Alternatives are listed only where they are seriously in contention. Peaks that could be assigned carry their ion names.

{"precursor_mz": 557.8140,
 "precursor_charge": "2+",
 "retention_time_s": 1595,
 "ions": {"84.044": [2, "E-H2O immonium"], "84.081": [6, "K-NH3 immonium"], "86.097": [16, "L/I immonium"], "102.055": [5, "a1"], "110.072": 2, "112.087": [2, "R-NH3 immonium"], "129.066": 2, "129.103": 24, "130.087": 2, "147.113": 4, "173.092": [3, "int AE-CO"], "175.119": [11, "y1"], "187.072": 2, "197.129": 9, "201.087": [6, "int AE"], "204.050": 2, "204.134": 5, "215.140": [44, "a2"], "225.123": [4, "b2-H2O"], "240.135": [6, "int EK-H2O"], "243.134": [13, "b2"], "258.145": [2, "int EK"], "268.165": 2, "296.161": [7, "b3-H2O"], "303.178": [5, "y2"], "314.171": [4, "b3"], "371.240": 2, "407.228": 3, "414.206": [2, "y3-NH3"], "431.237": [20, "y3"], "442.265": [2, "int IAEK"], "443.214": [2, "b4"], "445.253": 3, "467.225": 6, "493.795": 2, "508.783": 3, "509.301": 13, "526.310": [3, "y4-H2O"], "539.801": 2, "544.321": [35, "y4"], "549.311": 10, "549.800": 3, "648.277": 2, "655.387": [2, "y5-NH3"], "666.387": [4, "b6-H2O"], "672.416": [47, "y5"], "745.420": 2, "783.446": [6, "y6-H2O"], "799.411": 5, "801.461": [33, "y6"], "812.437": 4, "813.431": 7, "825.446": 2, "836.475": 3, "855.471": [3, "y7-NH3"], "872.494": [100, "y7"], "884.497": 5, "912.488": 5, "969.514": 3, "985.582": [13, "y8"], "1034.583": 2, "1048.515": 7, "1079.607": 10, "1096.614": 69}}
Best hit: EIAEKIQQR
Est. probability: 0.99
Modified residues: none
Elemental formula: C47H83N15O16
Explained intensity: 64%
Observed mass: 1113.613 Da

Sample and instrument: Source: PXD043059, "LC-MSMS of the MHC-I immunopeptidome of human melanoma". The sample derives from Homo sapiens. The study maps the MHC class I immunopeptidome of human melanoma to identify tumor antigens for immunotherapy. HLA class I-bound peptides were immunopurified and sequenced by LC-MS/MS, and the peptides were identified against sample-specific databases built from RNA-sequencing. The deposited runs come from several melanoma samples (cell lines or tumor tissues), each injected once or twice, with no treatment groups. Conditions of this sample: extract: MHC class I immunoprecipitated peptides. Digestion enzyme: none used. Instrument for these spectra: orbitrap.